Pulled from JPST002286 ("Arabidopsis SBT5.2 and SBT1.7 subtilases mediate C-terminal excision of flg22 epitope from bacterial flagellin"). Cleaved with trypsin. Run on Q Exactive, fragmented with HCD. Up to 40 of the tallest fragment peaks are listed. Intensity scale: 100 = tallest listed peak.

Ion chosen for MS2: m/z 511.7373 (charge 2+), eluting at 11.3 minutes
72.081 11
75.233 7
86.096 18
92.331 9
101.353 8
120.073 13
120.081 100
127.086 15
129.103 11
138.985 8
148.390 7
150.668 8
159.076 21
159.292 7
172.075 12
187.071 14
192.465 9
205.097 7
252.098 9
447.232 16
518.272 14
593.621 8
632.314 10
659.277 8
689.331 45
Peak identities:
y(4)+	447.232
y(5)+ +A	518.272
y(6)+ +N	632.314
y(7)+ +G	689.331
b(2)+ +DA	187.071
a(2)+	159.076
internal-FG	205.097
imm(F)	120.081
Plausible peptides:
- DAFGNANSAR - very high, 99%
Molecular formula: C41H63N15O16
Backbone bonds with an ion: 5 of 9
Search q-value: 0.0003
Order not fixed by the main ion series: D1-A2, N7-R10